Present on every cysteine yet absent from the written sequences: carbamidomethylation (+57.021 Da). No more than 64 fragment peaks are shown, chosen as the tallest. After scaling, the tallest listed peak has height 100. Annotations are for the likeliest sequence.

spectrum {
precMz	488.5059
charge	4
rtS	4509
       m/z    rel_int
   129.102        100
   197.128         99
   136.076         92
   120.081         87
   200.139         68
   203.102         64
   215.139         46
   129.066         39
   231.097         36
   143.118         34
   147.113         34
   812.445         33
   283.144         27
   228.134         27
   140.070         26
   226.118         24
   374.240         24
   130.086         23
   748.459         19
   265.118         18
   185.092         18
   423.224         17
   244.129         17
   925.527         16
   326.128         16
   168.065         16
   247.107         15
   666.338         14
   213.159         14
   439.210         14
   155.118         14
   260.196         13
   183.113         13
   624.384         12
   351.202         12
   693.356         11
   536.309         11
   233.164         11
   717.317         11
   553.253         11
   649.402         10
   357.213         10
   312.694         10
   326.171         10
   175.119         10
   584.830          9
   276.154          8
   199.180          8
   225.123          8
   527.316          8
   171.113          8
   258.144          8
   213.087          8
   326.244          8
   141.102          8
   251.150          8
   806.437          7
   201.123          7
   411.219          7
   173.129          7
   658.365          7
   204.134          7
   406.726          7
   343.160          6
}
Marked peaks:
147.113 → y1 +K
260.196 → y2 +L
374.240 → y3 +N
624.384 → y5 +HI
312.694 → y5^2
812.445 → y7 +GM
406.726 → y7^2
925.527 → y8 +I
527.316 → y9^2 +K
584.830 → y10^2 +D
658.365 → y11^2 +F
129.102 → y1-H2O
130.086 → y1-NH3
357.213 → y3-NH3
225.123 → b2-H2O
326.171 → b3-H2O
215.139 → a2
326.128 → internal GMH
439.210 → internal IGMH
120.081 → immonium F
136.076 → immonium Y
Rank 1: EITEYFDKIGMHINLK 99%
PTMs: none; Calculated monoisotopic mass: 1949.9921 Da; Precursor error: +1.2 ppm; Share of listed intensity explained: 42%; Cleavages seen: 9 of 15; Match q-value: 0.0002; Protein: ATP-dependent 6-phosphofructokinase (pfk, Q73RM4); Precursor neutral mass: 1949.994 Da

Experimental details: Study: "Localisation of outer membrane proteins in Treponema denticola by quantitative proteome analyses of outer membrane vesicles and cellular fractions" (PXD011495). The sample was obtained from Treponema denticola ATCC 35405. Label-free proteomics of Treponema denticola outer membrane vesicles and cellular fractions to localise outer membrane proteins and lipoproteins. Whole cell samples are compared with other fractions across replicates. The sample: strain: ATCC 35405. Digested with trypsin. The spectra were recorded on Q Exactive.